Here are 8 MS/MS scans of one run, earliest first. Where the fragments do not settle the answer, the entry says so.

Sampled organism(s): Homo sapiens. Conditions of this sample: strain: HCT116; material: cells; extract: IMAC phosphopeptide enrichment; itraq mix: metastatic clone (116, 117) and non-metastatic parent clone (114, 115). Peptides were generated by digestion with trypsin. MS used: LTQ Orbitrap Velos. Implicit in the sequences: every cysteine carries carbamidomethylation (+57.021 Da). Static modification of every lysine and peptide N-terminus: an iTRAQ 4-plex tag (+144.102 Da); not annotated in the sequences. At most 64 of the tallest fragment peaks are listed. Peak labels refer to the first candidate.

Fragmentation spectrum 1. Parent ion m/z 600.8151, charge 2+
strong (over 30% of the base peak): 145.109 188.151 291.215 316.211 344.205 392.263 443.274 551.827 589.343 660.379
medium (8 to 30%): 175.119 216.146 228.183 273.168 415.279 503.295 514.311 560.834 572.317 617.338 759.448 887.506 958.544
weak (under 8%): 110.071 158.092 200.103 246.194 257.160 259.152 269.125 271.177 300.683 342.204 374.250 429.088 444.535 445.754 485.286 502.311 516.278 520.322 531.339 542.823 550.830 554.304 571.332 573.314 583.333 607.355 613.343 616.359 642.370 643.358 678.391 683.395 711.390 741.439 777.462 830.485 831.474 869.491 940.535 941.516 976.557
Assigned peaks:
145.11  tag ion
188.15  a1
216.15  b1
273.17  b2
291.22  y1
316.21  a3
344.21  b3
374.25  y2-H2O
392.26  y2
415.28  a4
443.27  b4
502.31  y3-H2O
503.30  y3-NH3
514.31  b5
520.32  y3
551.83  parent-H3PO4^2
583.33  b6-H3PO4
589.34  y4-H3PO4
660.38  y5-H3PO4
711.39  b7-H3PO4
759.45  y6-H3PO4
830.49  y7-H3PO4
887.51  y8-H3PO4
Assignment: AGAVAS[+79.9663]QTK [very high]
Monoisotopic mass: 1199.6155 Da

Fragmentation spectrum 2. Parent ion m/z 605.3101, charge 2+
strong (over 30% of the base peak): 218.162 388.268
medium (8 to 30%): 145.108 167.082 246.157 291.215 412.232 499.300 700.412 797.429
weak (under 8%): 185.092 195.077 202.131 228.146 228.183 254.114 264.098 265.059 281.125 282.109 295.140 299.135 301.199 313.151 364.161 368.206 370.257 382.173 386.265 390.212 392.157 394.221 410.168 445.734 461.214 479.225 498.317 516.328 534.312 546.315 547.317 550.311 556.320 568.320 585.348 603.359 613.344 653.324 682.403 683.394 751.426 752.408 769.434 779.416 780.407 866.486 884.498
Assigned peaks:
145.11  tag ion
167.08  internal PS-H2O
185.09  internal PS
218.16  a1
246.16  b1
265.06  internal PS[+79.9663]
291.22  y1
295.14  internal PSQ-H2O
313.15  internal PSQ
370.26  y2-H2O
388.27  y2
412.23  b3-H3PO4
498.32  y3-H2O
499.30  y3-NH3
516.33  y3
556.32  parent-H3PO4^2
585.35  y4-H2O
603.36  y4
682.40  y5-H2O
700.41  y5
769.43  y6-H3PO4
866.49  y7-H3PO4
Assignment: TPS[+79.9663]PSQPK [high]
Monoisotopic mass: 1208.6046 Da

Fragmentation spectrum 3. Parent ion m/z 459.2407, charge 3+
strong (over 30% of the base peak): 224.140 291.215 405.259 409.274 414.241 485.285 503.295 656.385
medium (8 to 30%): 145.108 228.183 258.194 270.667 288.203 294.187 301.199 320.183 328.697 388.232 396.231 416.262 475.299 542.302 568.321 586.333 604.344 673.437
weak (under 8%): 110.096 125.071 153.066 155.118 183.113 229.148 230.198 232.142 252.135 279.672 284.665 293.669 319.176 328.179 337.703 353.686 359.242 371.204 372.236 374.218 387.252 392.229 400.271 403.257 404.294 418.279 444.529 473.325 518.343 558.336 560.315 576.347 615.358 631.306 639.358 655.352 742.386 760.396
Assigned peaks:
145.11  tag ion
230.20  a1
258.19  b1
291.22  y1
294.19  y4-H3PO4^2
337.70  y5-H3PO4^2
359.24  b2
388.23  y2-NH3
405.26  y2
416.26  b3
475.30  a4
485.29  b4-H2O
503.30  b4
518.34  y3
576.35  a5
586.33  b5-H2O
604.34  b5
760.40  b7-H3PO4
Assignment: LTGSTSS[+79.9663]LNK [moderate]; alternatively LTGSTS[+79.9663]SLNK [very low]
The fragments leave the site open.

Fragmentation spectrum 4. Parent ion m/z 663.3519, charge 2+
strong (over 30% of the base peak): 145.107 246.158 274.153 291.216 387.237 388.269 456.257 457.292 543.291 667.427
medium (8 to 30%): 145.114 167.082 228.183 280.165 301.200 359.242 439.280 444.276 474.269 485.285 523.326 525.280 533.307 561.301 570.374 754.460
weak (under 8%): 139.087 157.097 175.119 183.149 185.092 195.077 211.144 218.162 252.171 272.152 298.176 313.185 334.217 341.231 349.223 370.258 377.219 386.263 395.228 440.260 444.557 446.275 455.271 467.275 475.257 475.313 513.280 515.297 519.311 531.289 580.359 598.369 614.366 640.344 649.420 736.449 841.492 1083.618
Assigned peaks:
157.10  internal SP-CO
167.08  internal SP-H2O
183.15  internal PI-CO
185.09  internal SP
211.14  internal PI
246.16  a1
274.15  b1
280.17  internal SPI-H2O
291.22  y1
298.18  internal SPI
334.22  y5-H3PO4^2
359.24  a2
370.26  y2-H2O
387.24  b2
388.27  y2
446.28  a3
456.26  b3-H2O
457.29  y3-H3PO4
474.27  b3
533.31  a4
543.29  b4-H2O
561.30  b4
570.37  y4-H3PO4
614.37  parent-H3PO4^2
640.34  b5-H2O
667.43  y5-H3PO4
754.46  y6-H3PO4
841.49  y7-H3PO4
Assignment: ELSSPIS[+79.9663]PK [very high]
Monoisotopic mass: 1324.6883 Da

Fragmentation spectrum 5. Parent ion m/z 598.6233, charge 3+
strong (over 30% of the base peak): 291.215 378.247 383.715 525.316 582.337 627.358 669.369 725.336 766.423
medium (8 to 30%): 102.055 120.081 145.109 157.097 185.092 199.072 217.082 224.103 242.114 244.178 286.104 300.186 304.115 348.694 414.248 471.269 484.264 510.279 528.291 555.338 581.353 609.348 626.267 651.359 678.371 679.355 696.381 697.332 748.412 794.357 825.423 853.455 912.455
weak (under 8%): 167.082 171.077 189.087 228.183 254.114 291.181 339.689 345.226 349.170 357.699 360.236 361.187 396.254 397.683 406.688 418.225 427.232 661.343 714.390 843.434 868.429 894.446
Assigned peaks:
102.06  imm. E
120.08  imm. F
145.11  tag ion
157.10  internal GV
167.08  internal SP-H2O
185.09  internal SP
189.09  internal SE-CO
199.07  internal SE-H2O
217.08  internal SE
224.10  internal PSG-H2O
242.11  internal PSG
244.18  b1
286.10  internal SES-H2O
291.22  y1
304.12  internal SES
345.23  b2
360.24  y2-H2O
378.25  y2
383.72  y6^2
414.25  b3-H3PO4
418.23  y7-H2O^2
427.23  y7^2
471.27  b4-H3PO4
525.32  y3
528.29  b5-H3PO4
582.34  y4
626.27  b5
627.36  b6-H3PO4
651.36  y5-H2O
669.37  y5
714.39  b7-H3PO4
725.34  b6
748.41  y6-H2O
766.42  y6
794.36  b7-H2O
843.43  b8-H3PO4
853.46  y7
Assignment: VTS[+79.9663]GGVSESPSGFSK [high]
Monoisotopic mass: 1792.8488 Da

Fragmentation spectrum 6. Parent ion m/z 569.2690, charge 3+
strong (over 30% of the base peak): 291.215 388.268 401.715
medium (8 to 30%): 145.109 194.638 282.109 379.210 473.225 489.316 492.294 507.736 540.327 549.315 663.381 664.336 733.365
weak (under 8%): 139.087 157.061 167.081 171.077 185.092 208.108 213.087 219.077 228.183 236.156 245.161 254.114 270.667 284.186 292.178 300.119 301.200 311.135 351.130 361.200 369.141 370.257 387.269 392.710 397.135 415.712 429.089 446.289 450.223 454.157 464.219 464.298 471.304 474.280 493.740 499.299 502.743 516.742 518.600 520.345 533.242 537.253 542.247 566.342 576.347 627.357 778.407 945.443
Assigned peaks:
145.11  tag ion
185.09  internal PD-CO
194.64  y2^2
213.09  internal PD
236.16  y3-H2O^2
245.16  y3^2
282.11  internal PDS-H2O
291.22  y1
292.18  b1
300.12  internal PDS
361.20  b2-H2O
370.26  y2-H2O
379.21  b2
388.27  y2
464.30  a3
471.30  y3-H2O
474.28  b3-H2O
489.32  y3
492.29  b3
549.32  b4
576.35  y4
663.38  y5
733.37  b6-H3PO4
778.41  y6
945.44  b8-H3PO4
Assignment: FSIGDS[+79.9663]PDSSTPK [very high]
Monoisotopic mass: 1704.7851 Da

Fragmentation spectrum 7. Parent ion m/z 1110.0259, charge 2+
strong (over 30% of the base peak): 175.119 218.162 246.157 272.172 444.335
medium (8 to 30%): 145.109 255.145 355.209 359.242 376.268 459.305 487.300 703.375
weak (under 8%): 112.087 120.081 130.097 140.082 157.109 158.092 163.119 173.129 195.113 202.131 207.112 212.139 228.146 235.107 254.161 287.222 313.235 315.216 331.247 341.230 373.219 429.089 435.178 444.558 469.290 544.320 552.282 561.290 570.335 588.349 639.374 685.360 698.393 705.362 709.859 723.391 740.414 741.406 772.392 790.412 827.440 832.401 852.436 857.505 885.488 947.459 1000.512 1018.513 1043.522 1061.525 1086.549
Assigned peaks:
112.09  imm. R-NH3
120.08  imm. F
145.11  tag ion
157.11  y1-H2O
158.09  y1-NH3
175.12  y1
207.11  internal SF-CO
218.16  a1
235.11  internal SF
246.16  b1
254.16  y2-H2O
255.15  y2-NH3
272.17  y2
331.25  a2
341.23  b2-H2O
355.21  y3-H3PO4
359.24  b2
435.18  y3-H2O
459.31  a3
469.29  b3-H2O
487.30  b3
552.28  y9-H3PO4^2
570.34  b4-H2O
588.35  b4
639.37  y5-H3PO4
685.36  b5-H2O
703.38  b5
709.86  y12-H3PO4^2
740.41  y6-H3PO4
772.39  b6-H2O
790.41  b6
885.49  b7-H2O
1000.51  b8-H2O
1018.51  b8
Assignment: TLQTDSIDSFETQRT[+79.9663]PR [low]; alternatively TLQTDSIDS[+79.9663]FETQRTPR [low]; alternatively TLQTDSIDSFET[+79.9663]QRTPR [very low]
The fragments leave the site open.

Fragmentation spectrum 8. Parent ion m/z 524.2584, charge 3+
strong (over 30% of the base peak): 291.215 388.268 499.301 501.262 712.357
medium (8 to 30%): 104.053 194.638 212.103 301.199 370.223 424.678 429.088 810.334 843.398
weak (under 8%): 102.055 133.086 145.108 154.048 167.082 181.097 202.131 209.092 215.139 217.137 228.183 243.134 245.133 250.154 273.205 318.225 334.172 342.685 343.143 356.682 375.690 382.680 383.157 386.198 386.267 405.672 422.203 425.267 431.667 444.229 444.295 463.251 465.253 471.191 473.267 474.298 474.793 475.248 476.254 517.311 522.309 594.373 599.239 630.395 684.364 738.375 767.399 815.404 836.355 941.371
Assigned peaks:
102.06  imm. E
104.05  imm. M
145.11  tag ion
194.64  y2^2
202.13  b1
212.10  internal PN
215.14  internal LE-CO
217.14  internal ML-CO
243.13  internal LE
245.13  internal ML
250.15  y3-H2O^2
273.21  a2
291.22  y1
301.20  b2
343.14  internal MPN
370.22  b3-H3PO4
388.27  y2
499.30  y3-H2O
501.26  b4-H3PO4
517.31  y3
599.24  b4
630.40  y4
712.36  b6-H3PO4
810.33  b6
843.40  b7-H3PO4
941.37  b7
Assignment: GVS[+79.9663]MPNMLEPK [very high]
Monoisotopic mass: 1569.7540 Da